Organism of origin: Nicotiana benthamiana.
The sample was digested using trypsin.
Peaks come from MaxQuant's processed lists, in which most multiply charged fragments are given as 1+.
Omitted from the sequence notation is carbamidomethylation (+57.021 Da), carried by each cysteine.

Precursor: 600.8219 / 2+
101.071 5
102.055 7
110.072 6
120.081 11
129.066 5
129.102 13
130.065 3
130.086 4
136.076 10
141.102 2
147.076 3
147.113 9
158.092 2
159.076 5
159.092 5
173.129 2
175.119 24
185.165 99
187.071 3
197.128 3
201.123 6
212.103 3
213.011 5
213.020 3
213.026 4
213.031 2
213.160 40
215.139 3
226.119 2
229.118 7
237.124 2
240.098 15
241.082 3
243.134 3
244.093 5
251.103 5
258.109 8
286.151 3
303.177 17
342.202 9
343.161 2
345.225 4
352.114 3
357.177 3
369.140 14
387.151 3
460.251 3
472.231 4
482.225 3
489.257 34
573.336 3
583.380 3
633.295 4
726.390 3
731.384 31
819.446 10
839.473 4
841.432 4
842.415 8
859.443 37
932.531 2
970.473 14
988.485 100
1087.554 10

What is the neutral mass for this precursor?
From (m/z − 1.00728) × 2 we get 1199.629 Da.

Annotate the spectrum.
101.071	imm Q
102.055	imm E
158.092	y1-NH3+
159.092	imm W
175.119	y1+
185.165	a2+
201.123	VE-CO internal
213.160	b2+
215.139	EL-CO internal
229.118	VE internal
240.098	EQ-H2O internal
243.134	EL internal
258.109	EQ internal
286.151	y2-NH3+
303.177	y2+
342.202	b3+
357.177	VEQ internal
369.140	EQE-H2O internal
387.151	EQE internal
472.231	y3-NH3+
489.257	y3+
731.384	y5+
841.432	y6-H2O+
842.415	y6-NH3+
859.443	y6+
970.473	y7-H2O+
988.485	y7+
1087.554	y8+

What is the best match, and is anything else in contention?
LVEQELWQR
Assignment confidence: very high, 99%

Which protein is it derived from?
Lon protease homolog 2, peroxisomal (LOC104217140, A0A1U7VC41, Nicotiana sylvestris), residues 39 to 47 (shared; other genes: 1).

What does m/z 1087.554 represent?
The ion y8+ gives the peak at m/z 1087.554; it corresponds to the last 8 residues (VEQELWQR), charge 1+.